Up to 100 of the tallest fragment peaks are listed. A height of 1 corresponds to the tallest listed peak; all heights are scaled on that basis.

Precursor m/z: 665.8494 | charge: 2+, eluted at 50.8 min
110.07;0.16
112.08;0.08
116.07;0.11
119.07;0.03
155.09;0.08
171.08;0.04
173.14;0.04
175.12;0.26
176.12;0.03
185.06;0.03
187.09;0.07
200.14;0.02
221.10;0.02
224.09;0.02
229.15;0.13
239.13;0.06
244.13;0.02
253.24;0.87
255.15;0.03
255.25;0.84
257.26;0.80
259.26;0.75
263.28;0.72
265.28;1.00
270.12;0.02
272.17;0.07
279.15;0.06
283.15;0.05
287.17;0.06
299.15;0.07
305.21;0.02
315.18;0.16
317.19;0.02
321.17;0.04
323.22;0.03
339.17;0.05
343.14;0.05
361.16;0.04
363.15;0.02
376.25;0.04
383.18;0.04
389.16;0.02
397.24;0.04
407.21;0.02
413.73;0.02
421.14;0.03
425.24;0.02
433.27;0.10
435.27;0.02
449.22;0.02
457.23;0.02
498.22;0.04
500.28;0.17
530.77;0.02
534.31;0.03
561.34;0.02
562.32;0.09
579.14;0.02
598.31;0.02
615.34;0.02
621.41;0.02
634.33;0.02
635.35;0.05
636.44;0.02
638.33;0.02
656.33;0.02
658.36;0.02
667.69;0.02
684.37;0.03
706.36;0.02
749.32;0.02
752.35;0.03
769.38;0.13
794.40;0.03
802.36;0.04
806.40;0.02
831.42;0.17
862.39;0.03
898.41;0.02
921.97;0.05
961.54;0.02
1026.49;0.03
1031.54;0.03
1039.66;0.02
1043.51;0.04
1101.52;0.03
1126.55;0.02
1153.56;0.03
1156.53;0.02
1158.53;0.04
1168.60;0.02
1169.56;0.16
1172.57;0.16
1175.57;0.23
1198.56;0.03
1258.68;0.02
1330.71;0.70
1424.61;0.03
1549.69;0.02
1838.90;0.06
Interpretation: (tmtpro)-AGEPGDVEPR
P(correct): 0.70
Not ruled out: other 0.30
Fragment assignments:
- 175.12: y1
- 176.12: y1 13C
- 255.15: y2-NH3
- 272.17: y2
- 299.15: y5-H2O++
- 376.25: b1
- 433.27: b2
- 500.28: y4
- 534.31: a3
- 562.32: b3
- 752.35: y7-NH3
- 769.38: y7
- 831.42: b6

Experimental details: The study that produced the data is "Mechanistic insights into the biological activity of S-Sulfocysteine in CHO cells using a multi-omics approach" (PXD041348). The specimen is from Cricetulus griseus. The peptides result from digestion with trypsin. Measurements were performed with timsTOF Pro as the instrument.